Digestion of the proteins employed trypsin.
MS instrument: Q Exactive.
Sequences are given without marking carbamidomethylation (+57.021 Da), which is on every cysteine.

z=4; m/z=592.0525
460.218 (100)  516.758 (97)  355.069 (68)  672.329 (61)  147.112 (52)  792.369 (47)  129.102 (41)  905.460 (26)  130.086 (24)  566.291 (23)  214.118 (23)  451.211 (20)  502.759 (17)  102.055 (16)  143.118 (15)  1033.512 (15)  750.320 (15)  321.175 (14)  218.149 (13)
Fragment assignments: y(1) +K (147.112) | y(3) +SS (321.175) | y(7) (792.369) | y(8) +L (905.460) | y(9)++ +V (502.759) | b(8)++ (460.218) | b(9)++ +L (516.758) | b(10)++ +V (566.291) | y(1)-H2O (129.102) | y(1)-NH3 (130.086) | b(8)-H2O++ (451.211) | b(12)-H2O++ (672.329) | E immonium (102.055)
Best candidate: HLSDHLSELVETVLNDLESSK (prob. 0.90)
Modified residues: none | Monoisotopic mass: 2364.1809 Da | Neutral mass: 2364.181 Da | Order not fixed by the main ion series: H1-E8, E11-T12, N15-E18